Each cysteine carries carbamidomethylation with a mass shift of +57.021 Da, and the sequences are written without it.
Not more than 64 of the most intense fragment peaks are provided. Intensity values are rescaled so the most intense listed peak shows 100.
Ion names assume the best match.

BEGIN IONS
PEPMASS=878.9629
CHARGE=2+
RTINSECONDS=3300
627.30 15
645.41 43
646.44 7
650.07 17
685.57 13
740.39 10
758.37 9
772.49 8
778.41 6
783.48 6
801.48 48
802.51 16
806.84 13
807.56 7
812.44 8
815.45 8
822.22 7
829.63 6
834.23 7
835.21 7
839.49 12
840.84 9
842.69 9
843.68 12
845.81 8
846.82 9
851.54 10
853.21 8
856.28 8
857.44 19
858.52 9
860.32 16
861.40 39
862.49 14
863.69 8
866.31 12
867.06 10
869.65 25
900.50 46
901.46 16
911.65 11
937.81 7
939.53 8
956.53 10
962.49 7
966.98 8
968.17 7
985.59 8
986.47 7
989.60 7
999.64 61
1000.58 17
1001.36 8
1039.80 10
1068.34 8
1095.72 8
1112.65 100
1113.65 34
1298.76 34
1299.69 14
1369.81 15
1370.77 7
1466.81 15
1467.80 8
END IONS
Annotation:
y6: 645.41
y7: 801.48
y8: 900.50
y9: 999.64
y10: 1112.65
y11: 1298.76
y11++: 650.07
y12: 1369.81
y12++: 685.57
y13++: 778.41
b7: 758.37
b8: 857.44
b9: 956.53
b13: 1466.81
y7-H2O: 783.48
b6-H2O: 627.30
b7-H2O: 740.39
b8-H2O: 839.49
b9-NH3: 939.53
y6 13C: 646.44
y7 13C: 802.51
b8 13C: 858.52
y8 13C: 901.46
y9 13C: 1000.58
y10 13C: 1113.65
y11 13C: 1299.69
y12 13C: 1370.77
b13 13C: 1467.80
Peptide candidates: {"GSGWAWLVVRPQESGK": "99%"}
PTMs: none; Calculated monoisotopic mass: 1755.9057 Da; Precursor mass error: +3.2 ppm; Cleavages seen: 9 of 15; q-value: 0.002; Protein match: superoxide dismutase (MSD3, A8J3M8); Organism: Chlamydomonas reinhardtii; Measured neutral mass: 1755.911 Da; Termini: one end was not made by the enzyme

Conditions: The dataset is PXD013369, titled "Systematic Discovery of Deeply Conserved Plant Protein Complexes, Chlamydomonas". Derived from Chlamydomonas reinhardtii. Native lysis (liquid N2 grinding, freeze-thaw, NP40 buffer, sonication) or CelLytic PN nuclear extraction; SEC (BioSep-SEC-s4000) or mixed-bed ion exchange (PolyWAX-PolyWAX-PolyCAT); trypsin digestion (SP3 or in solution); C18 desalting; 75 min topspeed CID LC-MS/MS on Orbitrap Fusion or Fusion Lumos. Sample details: run type: fraction series; material: whole cells; fraction: 50. Enzyme used for proteolysis: trypsin. Precursor fragmentation: CID. The fragment scans are low resolution (about ±0.5 m/z).